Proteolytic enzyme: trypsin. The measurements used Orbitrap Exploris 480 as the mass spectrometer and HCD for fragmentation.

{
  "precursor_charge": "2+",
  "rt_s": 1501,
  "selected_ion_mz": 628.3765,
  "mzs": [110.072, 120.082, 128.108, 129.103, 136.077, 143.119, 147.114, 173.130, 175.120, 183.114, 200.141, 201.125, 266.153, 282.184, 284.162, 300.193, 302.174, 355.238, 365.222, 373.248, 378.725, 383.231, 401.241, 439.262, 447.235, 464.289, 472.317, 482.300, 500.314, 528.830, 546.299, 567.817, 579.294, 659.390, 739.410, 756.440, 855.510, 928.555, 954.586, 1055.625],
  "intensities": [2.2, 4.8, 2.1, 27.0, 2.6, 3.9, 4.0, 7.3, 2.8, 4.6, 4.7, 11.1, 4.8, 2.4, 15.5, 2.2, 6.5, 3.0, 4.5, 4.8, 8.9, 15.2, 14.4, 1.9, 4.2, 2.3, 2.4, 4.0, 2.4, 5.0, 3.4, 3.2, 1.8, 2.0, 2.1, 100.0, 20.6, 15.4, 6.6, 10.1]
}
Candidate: VTTVVPIVGAGSR
Match probability: 0.99
Mods: none | Chemical formula: C55H98N16O17 | Theoretical neutral mass: 1254.7296 Da | Share of listed intensity explained: 73% | Bond coverage: 8 of 12 | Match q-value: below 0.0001 | Measured neutral mass: 1254.738 Da | Order not fixed by the main ion series: V1-T2, G9-S12
Fragment assignments:
173.130	a2
175.120	y1
183.114	b2-H2O
201.125	b2
282.184	int TVV-H2O
284.162	b3-H2O
300.193	int TVV
302.174	b3
373.248	a4
378.725	y8^2
383.231	b4-H2O
401.241	b4
447.235	y5
472.317	a5
482.300	b5-H2O
500.314	b5
546.299	y6
659.390	y7
739.410	y8-NH3
756.440	y8
855.510	y9
954.586	y10
1055.625	y11